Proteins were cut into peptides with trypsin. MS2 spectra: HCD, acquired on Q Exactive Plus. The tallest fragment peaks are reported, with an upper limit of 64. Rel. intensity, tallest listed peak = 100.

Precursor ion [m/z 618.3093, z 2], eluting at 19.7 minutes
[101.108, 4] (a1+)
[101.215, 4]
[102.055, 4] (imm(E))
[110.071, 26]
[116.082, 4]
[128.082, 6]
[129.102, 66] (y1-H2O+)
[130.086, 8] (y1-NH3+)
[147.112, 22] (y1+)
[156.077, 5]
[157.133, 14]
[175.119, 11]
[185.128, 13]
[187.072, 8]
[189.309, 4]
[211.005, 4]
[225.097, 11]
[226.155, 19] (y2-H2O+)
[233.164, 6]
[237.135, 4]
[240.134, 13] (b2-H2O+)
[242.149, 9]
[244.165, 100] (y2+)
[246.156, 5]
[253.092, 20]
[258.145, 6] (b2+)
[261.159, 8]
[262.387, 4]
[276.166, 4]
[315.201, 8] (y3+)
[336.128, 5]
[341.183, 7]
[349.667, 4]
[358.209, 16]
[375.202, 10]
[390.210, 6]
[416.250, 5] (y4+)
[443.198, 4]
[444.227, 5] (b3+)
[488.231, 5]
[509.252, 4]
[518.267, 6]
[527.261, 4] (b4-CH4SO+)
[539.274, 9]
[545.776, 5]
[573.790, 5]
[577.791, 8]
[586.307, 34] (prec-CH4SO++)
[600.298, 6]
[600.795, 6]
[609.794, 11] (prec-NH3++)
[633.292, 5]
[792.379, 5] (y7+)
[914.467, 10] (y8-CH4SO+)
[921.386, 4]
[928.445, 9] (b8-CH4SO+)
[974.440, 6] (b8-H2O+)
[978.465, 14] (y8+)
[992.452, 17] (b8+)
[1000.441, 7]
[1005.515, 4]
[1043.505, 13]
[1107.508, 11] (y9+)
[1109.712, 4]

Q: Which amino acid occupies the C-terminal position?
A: K, lysine.

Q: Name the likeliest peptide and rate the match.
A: KEWM[Oxidation]QTTAPK 99%

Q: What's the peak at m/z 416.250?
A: Peak m/z 416.250 -> y4+: the last 4 residues (TAPK), charge 1+.

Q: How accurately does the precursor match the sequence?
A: The computed m/z is 618.3081; the error is therefore +2.0 ppm.